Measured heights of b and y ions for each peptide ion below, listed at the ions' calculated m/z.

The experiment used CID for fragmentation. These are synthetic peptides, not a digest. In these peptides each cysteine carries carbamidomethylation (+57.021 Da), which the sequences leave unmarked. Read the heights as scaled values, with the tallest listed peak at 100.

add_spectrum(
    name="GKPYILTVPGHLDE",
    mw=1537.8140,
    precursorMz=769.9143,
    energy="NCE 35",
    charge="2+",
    mz=[376.17, 446.24, 490.76, 513.23, 513.80, 559.32, 570.25, 582.33, 638.87, 667.30, 672.41, 677.36, 696.39, 741.40, 867.42, 872.52, 969.58, 980.50, 1026.60, 1093.59, 1163.66, 1256.65, 1353.70],
    intensity=[1, 1, 1, 4, 2, 16, 6, 5, 7, 100, 13, 24, 26, 8, 16, 40, 5, 31, 1, 7, 4, 2, 15],
    assignment=["y3", "b4", "y9 2+", "y4", "b10 2+", "b5", "y5", "b11 2+", "b12 2+", "y6", "b6", "y12 2+", "b13 2+", "y13 2+", "y8", "b8", "b9", "y9", "b10", "y10", "b11", "y11", "y12"]
)

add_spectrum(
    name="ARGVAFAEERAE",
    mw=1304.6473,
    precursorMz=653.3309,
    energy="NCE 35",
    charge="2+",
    mz=[219.10, 228.15, 285.17, 375.20, 384.24, 455.27, 461.72, 504.24, 544.29, 579.80, 602.34, 617.81, 633.28, 673.38, 704.32, 802.42, 851.39, 922.43, 931.46, 1021.49, 1078.52],
    intensity=[3, 6, 2, 25, 4, 6, 1, 78, 63, 17, 13, 5, 8, 15, 20, 100, 22, 32, 31, 6, 44],
    assignment=["y2", "b2", "b3", "y3", "b4", "b5", "y8 2+", "y4", "b10 2+", "b11 2+", "b6", "y11 2+", "y5", "b7", "y6", "b8", "y7", "y8", "b9", "y9", "y10"]
)

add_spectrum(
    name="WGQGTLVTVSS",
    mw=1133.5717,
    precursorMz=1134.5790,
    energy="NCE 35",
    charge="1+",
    mz=[372.17, 530.24, 605.35, 643.32, 706.40, 742.39, 763.42, 843.44, 891.48, 942.50, 1029.54],
    intensity=[8, 5, 3, 19, 14, 65, 3, 35, 11, 100, 57],
    assignment=["b3", "b5", "y6", "b6", "y7", "b7", "y8", "b8", "y9", "b9", "b10"]
)

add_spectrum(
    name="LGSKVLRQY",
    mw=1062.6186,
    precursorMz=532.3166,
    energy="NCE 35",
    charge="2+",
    mz=[171.11, 182.08, 258.14, 310.14, 377.75, 386.24, 403.75, 441.78, 447.26, 466.24, 475.77, 485.31, 579.32, 598.39, 678.39, 754.49, 806.49, 882.55, 893.52, 950.54],
    intensity=[4, 4, 3, 4, 5, 20, 21, 39, 44, 33, 55, 27, 91, 12, 100, 19, 8, 3, 6, 4],
    assignment=["b2", "y1", "b3", "y2", "b7 2+", "b4", "y6 2+", "b8 2+", "y7 2+", "y3", "y8 2+", "b5", "y4", "b6", "y5", "b7", "y6", "b8", "y7", "y8"]
)

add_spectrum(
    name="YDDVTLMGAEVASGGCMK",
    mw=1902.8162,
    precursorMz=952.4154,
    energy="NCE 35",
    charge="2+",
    mz=[394.12, 438.18, 493.19, 495.21, 552.23, 594.24, 639.26, 707.32, 710.30, 755.86, 809.36, 838.37, 895.39, 938.41, 966.42, 1009.44, 1066.47, 1095.47, 1194.53, 1197.51, 1265.57, 1310.59, 1352.60, 1409.63, 1411.64, 1466.65, 1626.68, 1757.72],
    intensity=[5, 3, 3, 5, 16, 3, 42, 10, 39, 2, 23, 18, 5, 27, 4, 17, 100, 13, 17, 59, 23, 20, 9, 2, 24, 4, 3, 5],
    assignment=["b3", "y3", "b4", "y4", "y5", "b5", "y6", "b6", "y7", "y15 2+", "y8", "b7", "b8", "y9", "b9", "y10", "y11", "b10", "b11", "y12", "b12", "y13", "b13", "b14", "y14", "b15", "b16", "b17"]
)

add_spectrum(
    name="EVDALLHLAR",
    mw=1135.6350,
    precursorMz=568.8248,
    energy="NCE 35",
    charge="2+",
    mz=[175.12, 229.12, 246.16, 305.20, 344.15, 359.24, 361.74, 397.26, 415.18, 446.25, 454.77, 496.30, 504.30, 528.27, 609.38, 641.35, 722.47, 778.41, 793.50, 891.49, 908.53, 962.53, 1007.60],
    intensity=[5, 5, 14, 3, 6, 30, 5, 55, 10, 2, 49, 100, 15, 17, 95, 11, 38, 13, 17, 13, 45, 9, 1],
    assignment=["y1", "b2", "y2", "y5 2+", "b3", "y3", "y6 2+", "y7 2+", "b4", "b8 2+", "y8 2+", "y4", "y9 2+", "b5", "y5", "b6", "y6", "b7", "y7", "b8", "y8", "b9", "y9"]
)

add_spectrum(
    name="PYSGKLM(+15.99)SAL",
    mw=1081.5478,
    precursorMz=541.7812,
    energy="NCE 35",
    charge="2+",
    mz=[203.14, 261.12, 290.17, 339.70, 348.16, 397.20, 405.18, 411.72, 437.21, 440.72, 476.23, 493.25, 533.27, 550.29, 646.36, 678.39, 735.41, 793.39, 822.44, 880.42, 951.46, 985.50],
    intensity=[2, 20, 2, 1, 5, 4, 3, 9, 2, 5, 100, 3, 61, 1, 3, 3, 10, 5, 65, 3, 17, 7],
    assignment=["y2", "b2", "y3", "y6 2+", "b3", "b7 2+", "b4", "y8 2+", "y4", "b8 2+", "b9 2+", "y9 2+", "b5", "y5", "b6", "y6", "y7", "b7", "y8", "b8", "b9", "y9"]
)

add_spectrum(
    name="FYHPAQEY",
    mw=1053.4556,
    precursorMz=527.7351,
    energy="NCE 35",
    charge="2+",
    mz=[182.08, 311.12, 372.68, 437.20, 439.18, 448.20, 454.20, 510.22, 607.27, 616.29, 744.35, 873.39],
    intensity=[39, 16, 5, 60, 6, 43, 2, 18, 37, 14, 76, 100],
    assignment=["y1", "y2", "b6 2+", "b7 2+", "y3", "b3", "y7 2+", "y4", "y5", "b5", "b6", "b7"]
)